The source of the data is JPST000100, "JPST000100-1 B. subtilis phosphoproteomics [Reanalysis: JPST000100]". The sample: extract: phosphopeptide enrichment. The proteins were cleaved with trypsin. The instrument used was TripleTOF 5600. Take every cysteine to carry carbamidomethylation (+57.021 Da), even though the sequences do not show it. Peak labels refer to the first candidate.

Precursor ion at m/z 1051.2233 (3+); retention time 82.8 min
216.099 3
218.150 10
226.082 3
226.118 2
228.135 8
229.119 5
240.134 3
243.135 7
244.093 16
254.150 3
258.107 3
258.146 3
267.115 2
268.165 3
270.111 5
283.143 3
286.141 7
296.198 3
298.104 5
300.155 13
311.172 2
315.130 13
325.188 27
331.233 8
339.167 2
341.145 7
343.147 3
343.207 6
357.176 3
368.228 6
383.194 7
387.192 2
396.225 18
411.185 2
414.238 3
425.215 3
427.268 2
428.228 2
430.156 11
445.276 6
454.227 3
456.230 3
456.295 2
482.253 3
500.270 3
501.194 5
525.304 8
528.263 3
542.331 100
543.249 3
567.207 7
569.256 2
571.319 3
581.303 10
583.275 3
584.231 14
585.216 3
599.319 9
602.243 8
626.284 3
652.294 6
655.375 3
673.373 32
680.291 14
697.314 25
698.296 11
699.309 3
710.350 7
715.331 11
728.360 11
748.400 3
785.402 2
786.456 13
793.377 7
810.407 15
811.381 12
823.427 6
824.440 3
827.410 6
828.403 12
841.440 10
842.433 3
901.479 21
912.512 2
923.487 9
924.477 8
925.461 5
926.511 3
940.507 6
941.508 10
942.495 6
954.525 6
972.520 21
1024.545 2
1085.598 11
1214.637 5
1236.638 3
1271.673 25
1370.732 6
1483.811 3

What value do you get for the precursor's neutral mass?
The calculation (m/z − 1.00728) × 3 returns 3150.648 Da.

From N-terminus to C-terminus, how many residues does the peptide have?
32 residues long.

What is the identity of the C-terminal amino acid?
Lysine [K].

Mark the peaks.
y2+ +AK (218.150) | y3+ +L (331.233) | y4+ +N (445.276) | y5+ +P (542.331) | y6+ +M (673.373) | y7+ +I (786.456) | y8+ +D (901.479) | y9+ +A (972.520) | y10+ +L (1085.598) | y11+ +E (1214.637) | y12+ +G (1271.673) | y13+ +V (1370.732) | y14+ +L (1483.811) | b2+ +NE (244.093) | b3+ +A (315.130) | b4+ +D (430.156) | b5+ +A (501.194) | b6+ +T (602.243) | b7+ +I (715.331) | b8+ +L (828.403) | b9+ +I (941.508) | y4-H2O+ (427.268) | y5-NH3+ (525.304) | y11-NH3++ (599.319) | y18-H2O++ (926.511) | b2-H2O+ (226.082) | b3-NH3+ (298.104) | b6-H2O+ (584.231) | b6-NH3+ (585.216) | b7-H2O+ (697.314) | b7-NH3+ (698.296) | b8-H2O+ (810.407) | b8-NH3+ (811.381) | b9-H2O+ (923.487) | b9-NH3+ (924.477) | a2+ (216.099) | int NL (228.135) | int VE (229.119) | int TGV-H2O (240.134) | int EL (243.135) | int ADA (258.107) | int TGV (258.146) | int GVE (286.141) | int GEL (300.155) | int PNL (325.188) | int MPN (343.147) | int PNLA (396.225) | int IMPN (456.230)

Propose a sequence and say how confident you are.
1) NEADATILIGGGGLTGVELVGELADIMPNLAK: confident, 99%

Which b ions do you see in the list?
b2, b3, b4, b5, b6, b7, b8 and b9.